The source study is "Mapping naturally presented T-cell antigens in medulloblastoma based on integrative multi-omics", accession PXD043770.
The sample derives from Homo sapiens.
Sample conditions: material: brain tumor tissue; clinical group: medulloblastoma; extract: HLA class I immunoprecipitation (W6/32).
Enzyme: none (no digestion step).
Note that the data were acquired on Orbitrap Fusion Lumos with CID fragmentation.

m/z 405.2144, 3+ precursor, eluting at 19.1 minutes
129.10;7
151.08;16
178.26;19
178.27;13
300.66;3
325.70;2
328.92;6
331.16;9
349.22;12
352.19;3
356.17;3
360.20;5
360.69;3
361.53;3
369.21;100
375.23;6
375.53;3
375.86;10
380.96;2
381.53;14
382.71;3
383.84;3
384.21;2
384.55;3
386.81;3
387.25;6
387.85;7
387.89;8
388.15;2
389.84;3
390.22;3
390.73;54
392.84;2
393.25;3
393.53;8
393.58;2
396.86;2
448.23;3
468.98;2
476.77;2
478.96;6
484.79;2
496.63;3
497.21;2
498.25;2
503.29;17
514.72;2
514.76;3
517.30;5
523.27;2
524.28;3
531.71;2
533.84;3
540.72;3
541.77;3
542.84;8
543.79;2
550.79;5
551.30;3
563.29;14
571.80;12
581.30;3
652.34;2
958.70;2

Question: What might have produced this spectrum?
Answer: APREEQQRSL (99%)

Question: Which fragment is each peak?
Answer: y3 375.23 | y4 503.29 | y8 2+ 523.27 | y9 2+ 571.80 | y9 3+ 381.53 | b6 2+ 356.17 | b8 2+ 498.25 | b9 2+ 541.77 | y8-NH3 2+ 514.76 | y9-NH3 2+ 563.29 | b2-H2O 151.08